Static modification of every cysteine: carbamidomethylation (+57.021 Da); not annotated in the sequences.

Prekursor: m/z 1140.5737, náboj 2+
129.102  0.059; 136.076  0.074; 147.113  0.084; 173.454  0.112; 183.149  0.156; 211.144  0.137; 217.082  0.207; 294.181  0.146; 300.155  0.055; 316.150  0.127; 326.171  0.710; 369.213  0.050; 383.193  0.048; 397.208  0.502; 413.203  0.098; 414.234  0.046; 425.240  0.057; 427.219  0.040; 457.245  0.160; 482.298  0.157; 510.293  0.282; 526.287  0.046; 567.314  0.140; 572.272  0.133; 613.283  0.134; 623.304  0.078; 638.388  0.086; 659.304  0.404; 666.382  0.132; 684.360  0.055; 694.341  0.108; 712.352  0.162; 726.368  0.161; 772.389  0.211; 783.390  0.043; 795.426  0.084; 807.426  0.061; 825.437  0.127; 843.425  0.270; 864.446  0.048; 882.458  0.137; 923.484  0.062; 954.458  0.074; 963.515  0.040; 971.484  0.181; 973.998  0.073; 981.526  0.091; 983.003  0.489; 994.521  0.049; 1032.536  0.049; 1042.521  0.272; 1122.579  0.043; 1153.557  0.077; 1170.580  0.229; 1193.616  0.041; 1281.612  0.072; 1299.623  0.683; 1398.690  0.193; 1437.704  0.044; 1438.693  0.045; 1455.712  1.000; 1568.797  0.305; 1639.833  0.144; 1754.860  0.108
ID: TDVPLDALGVEQAQALSDYFK (confidence 99%)
Modified residues: none; Chemical formula: C102H158N24O35; Precursor mass error: +0.3 ppm; Taxon: Sulfurospirillum multivorans
Fragment annotation:
147.113	y(1)
294.181	y(2)
457.245	y(3)
572.272	y(4)
659.304	y(5)
772.389	y(6)
843.425	y(7)
971.484	y(8)
1042.521	y(9)
1170.580	y(10)
1299.623	y(11)
1398.690	y(12)
1455.712	y(13)
1568.797	y(14)
1639.833	y(15)
1754.860	y(16)
983.003	y(18)^2+
1032.536	y(19)^2+
217.082	b(2)
316.150	b(3)
413.203	b(4)
526.287	b(5)
712.352	b(7)
825.437	b(8)
882.458	b(9)
981.526	b(10)
129.102	y(1)-18
954.458	y(8)-17
1153.557	y(10)-17
1281.612	y(11)-18
1438.693	y(13)-17
973.998	y(18)-18^2+
623.304	b(6)-18
694.341	b(7)-18
807.426	b(8)-18
864.446	b(9)-18
963.515	b(10)-18
684.360	a(7)
183.149	int(PL-28)
211.144	int(PL)
300.155	int(LDA)
326.171	int(PLD)
397.208	int(PLDA)
425.240	int(DVPL)
510.293	int(PLDAL)
567.314	int(PLDALG)
136.076	immonium Y

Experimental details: The study covers Sulfurospirillum multivorans and Sulfurospirillum cavolei NBRC 109482. Recorded for this sample: material: cells; extract: crude extract, short SDS gel cleanup. Digestion enzyme: trypsin. Run on Orbitrap Fusion, fragmented with HCD.